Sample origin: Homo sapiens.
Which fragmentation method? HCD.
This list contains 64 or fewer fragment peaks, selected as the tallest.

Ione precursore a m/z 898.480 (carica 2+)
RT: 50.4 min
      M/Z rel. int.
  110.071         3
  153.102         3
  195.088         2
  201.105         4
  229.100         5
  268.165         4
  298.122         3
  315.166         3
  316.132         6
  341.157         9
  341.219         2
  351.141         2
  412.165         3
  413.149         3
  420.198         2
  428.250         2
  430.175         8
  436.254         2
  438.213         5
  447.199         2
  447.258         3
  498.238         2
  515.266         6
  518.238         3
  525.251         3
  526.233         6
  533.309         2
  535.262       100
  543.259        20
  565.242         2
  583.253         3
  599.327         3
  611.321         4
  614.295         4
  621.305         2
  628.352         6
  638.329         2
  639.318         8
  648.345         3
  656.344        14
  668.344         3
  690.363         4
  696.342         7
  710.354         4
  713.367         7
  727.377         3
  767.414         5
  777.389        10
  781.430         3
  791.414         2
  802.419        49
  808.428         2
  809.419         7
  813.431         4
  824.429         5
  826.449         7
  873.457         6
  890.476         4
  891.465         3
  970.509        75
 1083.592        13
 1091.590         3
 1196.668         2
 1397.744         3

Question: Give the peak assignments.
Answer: y3 at 341.157, y4 at 438.213, y5 at 535.262, y6 at 648.345, y8 at 802.419, y9 at 873.457, y10 at 970.509, y11 at 1083.592, y12 at 1196.668, y14 at 1397.744, y16^2 at 813.431, b3 at 268.165, b7 at 713.367, b8 at 826.449, b11 at 1091.590, y4-H2O at 420.198, y5-NH3 at 518.238, b2-H2O at 153.102, b6-NH3 at 583.253, b7-NH3 at 696.342, b8-NH3 at 809.419, HG internal at 195.088, PM-CO internal at 201.105, PM internal at 229.100, PMS-H2O internal at 298.122, SNL internal at 315.166, PMS internal at 316.132, NLL internal at 341.219, SNLL internal at 428.250, PMSN internal at 430.175, PAPGL internal at 436.254, PAPGLP internal at 533.309, PMSNL internal at 543.259, PGLPPH internal at 599.327, PMSNLL internal at 656.344, H immonium at 110.071

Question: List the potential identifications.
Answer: VAPMSNLLPAPGLPPHGQ
P(correct): 99%

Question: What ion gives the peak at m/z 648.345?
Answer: The annotation at m/z 648.345 is y6, which stands for the last 6 residues (LPPHGQ), charge 1+.

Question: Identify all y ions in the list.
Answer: y3, y4, y5, y6, y8, y9, y10, y11, y12, y14 and y16.

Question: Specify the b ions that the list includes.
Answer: b3, b7, b8 and b11.

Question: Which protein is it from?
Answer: AT-rich interactive domain-containing protein 3B (ARID3B, Q8IVW6), residues 134 to 151.